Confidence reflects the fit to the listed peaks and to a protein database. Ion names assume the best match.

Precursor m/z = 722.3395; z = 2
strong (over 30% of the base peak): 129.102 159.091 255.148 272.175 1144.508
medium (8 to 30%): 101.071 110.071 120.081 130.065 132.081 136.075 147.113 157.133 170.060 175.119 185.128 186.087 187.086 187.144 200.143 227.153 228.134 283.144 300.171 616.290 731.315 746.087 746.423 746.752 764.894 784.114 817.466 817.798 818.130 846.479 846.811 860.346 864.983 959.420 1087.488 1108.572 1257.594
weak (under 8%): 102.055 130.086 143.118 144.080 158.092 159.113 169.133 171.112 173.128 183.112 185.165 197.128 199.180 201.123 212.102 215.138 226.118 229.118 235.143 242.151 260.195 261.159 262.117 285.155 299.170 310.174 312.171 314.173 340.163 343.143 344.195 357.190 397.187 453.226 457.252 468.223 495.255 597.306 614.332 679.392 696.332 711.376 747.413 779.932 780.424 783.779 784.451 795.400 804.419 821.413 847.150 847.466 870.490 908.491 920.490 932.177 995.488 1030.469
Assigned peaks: 175.119: y1 +R, 453.226: y3 +FM, 616.290: y4 +Y, 731.315: y5 +D, 860.346: y6 +E, 959.420: y7 +V, 1030.469: y8 +A, 1087.488: y9 +G, 1144.508: y10 +G, 1257.594: y11 +L, 300.171: b2 +WL, 357.190: b3 +G, 158.092: y1-NH3, 272.175: a2, 186.087: GGA internal, 228.134: LGG internal, 285.155: GGAV internal, 299.170: LGGA internal, 102.055: imm E, 120.081: imm F, 136.075: imm Y, 159.091: imm W
Proposed peptides: {"WLGGAVEDYFMR": "99%"}
Precursor mass error: -0.6 ppm | Share of listed intensity explained: 42% | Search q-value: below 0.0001 | Protein match: Pre-rRNA-processing protein TSR2 homolog (TSR2, Q969E8) | Organism: Homo sapiens | Order not fixed by the main ion series: F10-M11

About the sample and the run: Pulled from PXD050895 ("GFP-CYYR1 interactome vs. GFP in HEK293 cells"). The sample under study is from Homo sapiens. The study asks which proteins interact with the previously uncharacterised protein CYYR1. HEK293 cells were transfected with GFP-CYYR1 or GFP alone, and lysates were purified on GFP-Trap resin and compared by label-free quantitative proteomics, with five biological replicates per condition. Conditions of this sample: strain: HEK293; material: cell lysate; extract: GFP-Trap affinity pull-down. enzyme=trypsin. MS2 spectra: HCD, acquired on Q Exactive HF-X.